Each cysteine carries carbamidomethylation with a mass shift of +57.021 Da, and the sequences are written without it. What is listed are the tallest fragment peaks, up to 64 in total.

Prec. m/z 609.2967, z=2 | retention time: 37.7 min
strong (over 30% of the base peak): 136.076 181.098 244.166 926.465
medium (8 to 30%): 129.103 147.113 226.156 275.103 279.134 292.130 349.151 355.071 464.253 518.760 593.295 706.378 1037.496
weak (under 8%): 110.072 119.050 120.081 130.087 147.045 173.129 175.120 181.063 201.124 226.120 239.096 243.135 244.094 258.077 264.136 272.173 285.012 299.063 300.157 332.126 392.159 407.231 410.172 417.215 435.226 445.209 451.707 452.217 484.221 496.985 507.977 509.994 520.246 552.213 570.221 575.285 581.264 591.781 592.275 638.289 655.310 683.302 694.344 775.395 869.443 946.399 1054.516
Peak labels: 147.11 y1; 244.17 y2; 407.23 y3; 464.25 y4; 593.30 y5; 706.38 y6; 869.44 y7; 435.23 y7 2+; 926.47 y8; 1054.52 y9; 292.13 b2; 349.15 b3; 129.10 y1-H2O; 130.09 y1-NH3; 226.16 y2-H2O; 575.29 y5-H2O; 1037.50 y9-NH3; 518.76 y9-H2O 2+; 275.10 b2-NH3; 332.13 b3-NH3; 264.14 a2; 243.14 int. IE; 300.16 int. IEG; 136.08 immonium Y
Candidate: YQGYIEGYPK
Confidence in the match: 0.99
Explained intensity: 62%
Bond coverage: 9 of 9
Protein match: Disintegrin and metalloproteinase domain-containing protein 2 (ADAM2, Q99965)
Protein's organism: Homo sapiens
Observed mass: 1216.579 Da

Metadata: The biological source of the sample is Homo sapiens. The spectra were recorded with HCD fragmentation.